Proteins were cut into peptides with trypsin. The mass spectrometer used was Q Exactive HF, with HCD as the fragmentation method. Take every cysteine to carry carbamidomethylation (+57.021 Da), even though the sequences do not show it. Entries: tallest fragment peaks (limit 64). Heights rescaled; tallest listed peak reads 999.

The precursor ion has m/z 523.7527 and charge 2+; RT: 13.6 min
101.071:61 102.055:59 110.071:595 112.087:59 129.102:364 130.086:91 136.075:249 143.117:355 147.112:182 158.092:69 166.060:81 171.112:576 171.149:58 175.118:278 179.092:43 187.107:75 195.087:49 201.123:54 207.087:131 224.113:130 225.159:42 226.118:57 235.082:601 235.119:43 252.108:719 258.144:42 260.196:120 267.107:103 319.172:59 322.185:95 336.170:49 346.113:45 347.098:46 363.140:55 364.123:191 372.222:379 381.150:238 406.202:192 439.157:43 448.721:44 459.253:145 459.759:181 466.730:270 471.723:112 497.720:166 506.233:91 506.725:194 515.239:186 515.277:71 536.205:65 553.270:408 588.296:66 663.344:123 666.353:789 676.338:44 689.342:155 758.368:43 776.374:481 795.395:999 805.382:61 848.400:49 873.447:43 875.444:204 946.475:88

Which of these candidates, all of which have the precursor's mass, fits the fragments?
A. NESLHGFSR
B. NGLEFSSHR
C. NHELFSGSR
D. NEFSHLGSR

Choose C, NHELFSGSR. Totals of matched b and y ions: 2 for A, 3 for B, 9 for C and 3 for D.

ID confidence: very strong
Matched peaks: y1 +R (175.118); y3 +GS (319.172); y4 +S (406.202); y5 +F (553.270); y6 +L (666.353); y7 +E (795.395); y8^2 +H (466.730); b2 +NH (252.108); b3 +E (381.150); y1-NH3 (158.092); b2-NH3 (235.082); b3-H2O (363.140); b3-NH3 (364.123); a2 (224.113); parent-NH3^2 (515.239); int. HE (267.107); Imm-E (102.055); Imm-H (110.071); Imm-R-NH3 (112.087)